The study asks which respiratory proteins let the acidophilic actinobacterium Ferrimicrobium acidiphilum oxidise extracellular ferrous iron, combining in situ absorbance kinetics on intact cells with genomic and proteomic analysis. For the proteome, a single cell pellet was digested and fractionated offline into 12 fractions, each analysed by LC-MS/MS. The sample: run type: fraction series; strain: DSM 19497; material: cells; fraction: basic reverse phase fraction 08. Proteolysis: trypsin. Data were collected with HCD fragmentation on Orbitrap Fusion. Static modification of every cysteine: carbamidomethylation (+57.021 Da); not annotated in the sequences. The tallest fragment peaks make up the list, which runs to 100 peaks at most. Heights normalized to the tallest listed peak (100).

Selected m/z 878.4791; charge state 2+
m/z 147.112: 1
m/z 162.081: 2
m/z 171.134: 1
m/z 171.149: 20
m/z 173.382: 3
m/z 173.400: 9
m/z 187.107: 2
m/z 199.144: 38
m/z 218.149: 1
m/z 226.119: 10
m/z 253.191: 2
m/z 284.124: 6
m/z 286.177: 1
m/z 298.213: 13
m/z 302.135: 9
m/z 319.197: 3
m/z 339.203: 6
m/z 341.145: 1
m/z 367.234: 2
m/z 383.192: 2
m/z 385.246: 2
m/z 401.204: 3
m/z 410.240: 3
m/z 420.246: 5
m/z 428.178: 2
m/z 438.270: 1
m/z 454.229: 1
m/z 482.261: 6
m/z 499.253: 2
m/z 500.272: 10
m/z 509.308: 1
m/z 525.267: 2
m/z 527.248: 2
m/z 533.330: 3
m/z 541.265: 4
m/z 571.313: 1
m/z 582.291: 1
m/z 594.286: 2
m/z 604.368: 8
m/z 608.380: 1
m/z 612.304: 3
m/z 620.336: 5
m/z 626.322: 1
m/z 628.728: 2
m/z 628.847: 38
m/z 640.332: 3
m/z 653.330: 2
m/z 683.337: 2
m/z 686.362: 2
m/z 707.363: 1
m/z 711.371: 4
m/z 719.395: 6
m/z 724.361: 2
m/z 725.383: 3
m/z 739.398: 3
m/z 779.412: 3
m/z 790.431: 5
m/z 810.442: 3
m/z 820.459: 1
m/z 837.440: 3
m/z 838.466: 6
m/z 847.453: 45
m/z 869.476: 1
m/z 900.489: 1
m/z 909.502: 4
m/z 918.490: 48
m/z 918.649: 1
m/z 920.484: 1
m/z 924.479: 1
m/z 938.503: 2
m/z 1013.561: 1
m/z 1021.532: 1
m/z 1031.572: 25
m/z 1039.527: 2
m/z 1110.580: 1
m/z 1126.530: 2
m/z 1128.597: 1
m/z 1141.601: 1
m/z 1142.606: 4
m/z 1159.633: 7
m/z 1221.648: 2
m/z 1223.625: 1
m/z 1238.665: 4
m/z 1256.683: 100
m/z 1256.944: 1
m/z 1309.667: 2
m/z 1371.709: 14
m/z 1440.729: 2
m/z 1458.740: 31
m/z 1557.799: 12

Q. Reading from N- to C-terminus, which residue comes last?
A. Lysine, i.e. K.

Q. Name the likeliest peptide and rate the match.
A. VVVSDPQLAGADALTTAK
Posterior probability: 99%

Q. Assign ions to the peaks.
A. 147.112 [y1+] | 218.149 [y2+] | 319.197 [y3+] | 420.246 [y4+] | 533.330 [y5+] | 604.368 [y6+] | 719.395 [y7+] | 790.431 [y8+] | 847.453 [y9+] | 918.490 [y10+] | 1031.572 [y11+] | 1159.633 [y12+] | 1256.683 [y13+] | 628.847 [y13++] | 1371.709 [y14+] | 686.362 [y14++] | 1458.740 [y15+] | 1557.799 [y16+] | 779.412 [y16++] | 199.144 [b2+] | 298.213 [b3+] | 385.246 [b4+] | 500.272 [b5+] | 725.383 [b7+] | 838.466 [b8+] | 909.502 [b9+] | 1223.625 [b13+] | 1013.561 [y11-H2O+] | 1142.606 [y12-NH3+] | 571.313 [y12-H2O++] | 1238.665 [y13-H2O+] | 620.336 [y13-NH3++] | 1440.729 [y15-H2O+] | 367.234 [b4-H2O+] | 482.261 [b5-H2O+] | 820.459 [b8-H2O+] | 171.149 [a2+] | 869.476 [precursor-H2O++] | 187.107 [int VS] | 226.119 [int PQ] | 284.124 [int VSD-H2O] | 286.177 [int VVS] | 302.135 [int VSD] | 339.203 [int PQL] | 341.145 [int DPQ] | 401.204 [int VVSD] | 410.240 [int PQLA] | 428.178 [int SDPQ] | 454.229 [int DPQL]

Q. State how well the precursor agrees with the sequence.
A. Referenced to the computed m/z of 878.4780, the error is +1.3 ppm.

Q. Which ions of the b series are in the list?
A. b2, b3, b4, b5, b7, b8, b9 and b13.

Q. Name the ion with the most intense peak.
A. m/z 1256.683, ion y13+, the last 13 residues (PQLAGADALTTAK), charge 1+.

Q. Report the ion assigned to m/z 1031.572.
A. What appears at m/z 1031.572 is y11+, namely the last 11 residues (LAGADALTTAK), charge 1+.